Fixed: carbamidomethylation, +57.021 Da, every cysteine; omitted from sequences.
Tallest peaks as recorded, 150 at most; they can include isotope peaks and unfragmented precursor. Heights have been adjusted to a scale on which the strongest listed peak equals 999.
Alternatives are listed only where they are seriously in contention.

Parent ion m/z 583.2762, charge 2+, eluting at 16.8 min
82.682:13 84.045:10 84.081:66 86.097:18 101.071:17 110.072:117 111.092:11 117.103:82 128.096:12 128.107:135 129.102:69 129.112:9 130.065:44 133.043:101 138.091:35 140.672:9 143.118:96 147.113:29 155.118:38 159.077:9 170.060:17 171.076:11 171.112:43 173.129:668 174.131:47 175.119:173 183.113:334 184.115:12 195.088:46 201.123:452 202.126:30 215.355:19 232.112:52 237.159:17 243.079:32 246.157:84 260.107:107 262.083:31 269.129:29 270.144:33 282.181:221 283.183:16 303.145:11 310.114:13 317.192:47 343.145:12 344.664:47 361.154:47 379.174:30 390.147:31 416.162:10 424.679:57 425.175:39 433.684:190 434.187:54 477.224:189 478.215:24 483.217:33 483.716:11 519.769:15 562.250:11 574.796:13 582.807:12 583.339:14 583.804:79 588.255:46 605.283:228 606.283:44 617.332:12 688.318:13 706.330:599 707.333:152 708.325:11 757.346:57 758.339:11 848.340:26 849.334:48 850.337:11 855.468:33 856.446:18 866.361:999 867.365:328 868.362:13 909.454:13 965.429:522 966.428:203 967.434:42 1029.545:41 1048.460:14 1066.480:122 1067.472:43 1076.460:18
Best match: VTVCTQCAAR
Est. probability: 99%
Close rivals: nothing close
Calculated monoisotopic mass: 1164.5380 Da | Error: -0.1 ppm | Explained intensity: 81% | From protein: Uncharacterized protein (FRAAL0946, Q0RS53) | Residues: 77-86 | Observed mass: 1164.538 Da
Matched peaks:
866.361: y7
173.129: a2
706.330: y6
965.429: y8
201.123: b2
183.113: b2-H2O
867.365: y7 isotope
605.283: y5
282.181: b3-H2O
966.428: y8 isotope
433.684: y7 2+
477.224: y4
175.119: y1
707.333: y6 isotope
1066.480: y9
260.107: int VC
133.043: imm. C(cam)
246.157: y2
424.679: y7-H2O 2+
434.187: y7 2+ isotope
232.112: int VC-CO
849.334: y7-NH3
344.664: y6-H2O 2+
317.192: y3
174.131: a2 isotope
361.154: int TVC
588.255: y5-NH3
606.283: y5 isotope
967.434: y8 2nd isotope
425.175: y7-NH3 2+
483.217: y8 2+
390.147: int CTQ
262.083: int CT
202.126: b2 isotope
101.071: imm. Q
283.183: b3-H2O isotope
1048.460: y9-H2O
868.362: y7 2nd isotope
688.318: y6-H2O
343.145: int TVC-H2O
184.115: b2-H2O isotope
303.145: y5 2+
850.337: y7-NH3 isotope
483.716: y8 2+ isotope
84.045: imm. Q-NH3
129.112: imm. R

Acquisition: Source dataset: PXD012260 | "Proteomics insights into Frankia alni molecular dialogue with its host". Sample from Frankia alni ACN14a. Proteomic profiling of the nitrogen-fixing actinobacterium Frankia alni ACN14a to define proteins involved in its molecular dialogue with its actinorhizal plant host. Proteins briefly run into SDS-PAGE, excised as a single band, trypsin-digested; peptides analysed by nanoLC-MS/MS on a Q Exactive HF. Digested with trypsin.